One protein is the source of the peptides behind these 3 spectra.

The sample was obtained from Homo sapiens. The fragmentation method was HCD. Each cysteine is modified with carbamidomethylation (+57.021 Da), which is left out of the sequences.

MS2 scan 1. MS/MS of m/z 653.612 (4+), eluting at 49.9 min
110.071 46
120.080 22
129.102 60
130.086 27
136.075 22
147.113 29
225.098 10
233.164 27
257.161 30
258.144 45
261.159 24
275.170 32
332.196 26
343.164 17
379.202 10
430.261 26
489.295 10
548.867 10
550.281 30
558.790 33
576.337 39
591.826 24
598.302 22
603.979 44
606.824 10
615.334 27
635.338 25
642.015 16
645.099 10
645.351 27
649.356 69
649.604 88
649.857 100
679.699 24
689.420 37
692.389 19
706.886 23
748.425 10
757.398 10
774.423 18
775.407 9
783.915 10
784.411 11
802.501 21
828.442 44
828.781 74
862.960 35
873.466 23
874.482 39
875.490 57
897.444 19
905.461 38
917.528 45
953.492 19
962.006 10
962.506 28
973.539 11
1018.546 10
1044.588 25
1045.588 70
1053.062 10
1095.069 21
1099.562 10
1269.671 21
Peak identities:
m/z 649.857: precursor-NH3++++ 2nd isotope
m/z 649.604: precursor-NH3++++ isotope
m/z 828.781: y21+++ isotope
m/z 1045.588: y9
m/z 649.356: precursor-NH3++++
m/z 129.102: y1-H2O
m/z 110.071: imm. H
m/z 258.144: y2-NH3
m/z 917.528: y8
m/z 828.442: y21+++
m/z 603.979: b15+++
m/z 576.337: y5
m/z 905.461: b15++
m/z 689.420: y6
m/z 862.960: y15++
m/z 558.790: b9++
m/z 275.170: y2
m/z 257.161: y2-H2O
m/z 550.281: b9-NH3++
m/z 147.113: y1
m/z 615.334: b10++
m/z 130.086: y1-NH3
m/z 430.261: b3-H2O
m/z 635.338: y11++
m/z 591.826: y10++
m/z 706.886: b12-NH3++
m/z 136.075: imm. Y
m/z 802.501: y7
m/z 1269.671: y11
m/z 953.492: b16-NH3++
m/z 774.423: b6
m/z 784.411: b13++ isotope
m/z 757.398: b6-NH3
m/z 783.915: b13++
m/z 1099.562: b9-NH3
m/z 606.824: b10-NH3++
m/z 225.098: internal SH
m/z 962.006: b16++
m/z 1018.546: b17++
m/z 748.425: y13++
m/z 379.202: b6-NH3++
m/z 489.295: y4
m/z 1053.062: b18-H2O++
m/z 775.407: b13-NH3++
Candidate: KYRPQTLNDLISHQDILSTIQK
Conf.: very strong, 99%

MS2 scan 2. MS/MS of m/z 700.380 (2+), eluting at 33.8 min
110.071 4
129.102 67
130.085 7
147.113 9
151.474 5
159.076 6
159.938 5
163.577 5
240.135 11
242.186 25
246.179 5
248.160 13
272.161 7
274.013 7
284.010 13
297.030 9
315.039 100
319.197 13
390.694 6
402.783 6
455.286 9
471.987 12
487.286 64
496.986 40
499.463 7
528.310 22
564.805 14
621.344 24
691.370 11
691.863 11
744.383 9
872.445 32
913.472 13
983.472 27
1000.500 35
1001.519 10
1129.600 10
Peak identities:
m/z 129.102: y1-H2O
m/z 487.286: y5
m/z 1000.500: y9
m/z 872.445: y8
m/z 983.472: y9-NH3
m/z 242.186: internal LK
m/z 621.344: y11++
m/z 528.310: b5
m/z 564.805: y10++
m/z 913.472: b8
m/z 319.197: y3
m/z 248.160: y2
m/z 691.863: precursor-NH3++
m/z 240.135: internal PAA
m/z 691.370: precursor-H2O++
m/z 744.383: y7
m/z 147.113: y1
m/z 272.161: b3
m/z 130.085: y1-NH3
m/z 159.076: b2
Candidate: SALKQQEQPAATK
Conf.: very strong, 99%

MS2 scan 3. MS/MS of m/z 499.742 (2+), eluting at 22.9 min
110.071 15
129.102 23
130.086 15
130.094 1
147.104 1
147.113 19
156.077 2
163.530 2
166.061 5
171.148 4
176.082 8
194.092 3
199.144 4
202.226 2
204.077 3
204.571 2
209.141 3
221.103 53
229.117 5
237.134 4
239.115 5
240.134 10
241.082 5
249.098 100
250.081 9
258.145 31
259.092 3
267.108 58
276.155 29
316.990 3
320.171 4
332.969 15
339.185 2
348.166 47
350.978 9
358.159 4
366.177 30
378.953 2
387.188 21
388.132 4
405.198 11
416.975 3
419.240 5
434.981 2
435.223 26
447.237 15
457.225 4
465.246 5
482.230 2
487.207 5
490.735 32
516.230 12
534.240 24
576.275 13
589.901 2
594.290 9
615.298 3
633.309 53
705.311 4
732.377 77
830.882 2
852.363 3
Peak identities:
m/z 249.098: b2-H2O
m/z 732.377: y6
m/z 267.108: b2
m/z 633.309: y5
m/z 348.166: b3-H2O
m/z 490.735: precursor-H2O++
m/z 258.145: y2-H2O
m/z 366.177: b3
m/z 276.155: y2
m/z 435.223: y7++
m/z 534.240: y4
m/z 129.102: y1-H2O
m/z 387.188: y3-H2O
m/z 147.113: y1
m/z 110.071: imm. H
m/z 130.086: y1-NH3
m/z 447.237: b4-H2O
m/z 576.275: b5-H2O
m/z 516.230: y4-H2O
m/z 405.198: y3
m/z 594.290: b5
m/z 239.115: a2
m/z 487.207: internal VEEE
m/z 465.246: b4
m/z 229.117: internal VE
m/z 241.082: internal EE-H2O
m/z 388.132: internal EEE
m/z 199.144: internal VV
m/z 358.159: internal VEE
m/z 457.225: internal VVEE
m/z 237.134: internal HV
m/z 171.148: internal VV-CO
m/z 209.141: internal HV-CO
m/z 259.092: internal EE
m/z 615.298: y5-H2O
Candidate: EHVVEEEK
Conf.: very strong, 99%

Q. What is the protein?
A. Replication factor C subunit 5 (RFC5, P40937).

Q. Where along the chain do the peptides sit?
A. SALKQQEQPAATK (4-16), KYRPQTLNDLISHQDILSTIQK (25-46), EHVVEEEK (187-194).

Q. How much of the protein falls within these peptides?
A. Residue count: 43 covered of 340 total (13%).